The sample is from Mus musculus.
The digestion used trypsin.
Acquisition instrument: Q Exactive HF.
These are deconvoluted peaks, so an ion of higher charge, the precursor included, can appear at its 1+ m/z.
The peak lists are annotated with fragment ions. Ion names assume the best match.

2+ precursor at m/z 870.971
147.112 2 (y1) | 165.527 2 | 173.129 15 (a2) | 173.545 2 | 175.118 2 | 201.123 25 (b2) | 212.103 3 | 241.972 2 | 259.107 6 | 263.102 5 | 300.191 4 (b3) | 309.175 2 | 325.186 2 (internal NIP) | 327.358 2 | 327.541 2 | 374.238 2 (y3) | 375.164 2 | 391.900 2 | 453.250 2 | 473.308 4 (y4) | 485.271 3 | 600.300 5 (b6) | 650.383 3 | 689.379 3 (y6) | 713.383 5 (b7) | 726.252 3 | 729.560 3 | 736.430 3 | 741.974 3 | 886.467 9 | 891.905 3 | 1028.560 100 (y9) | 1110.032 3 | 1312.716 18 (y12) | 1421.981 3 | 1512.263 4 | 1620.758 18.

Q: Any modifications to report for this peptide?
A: No modification to report.

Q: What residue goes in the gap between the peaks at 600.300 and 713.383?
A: The spacing comes out at 113.083. That corresponds to leucine or isoleucine (L/I), residue mass 113.084.

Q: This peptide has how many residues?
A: Peptide length = 16 residues.

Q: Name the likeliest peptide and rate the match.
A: TVVEGNIPIESEVNLK - high, 99%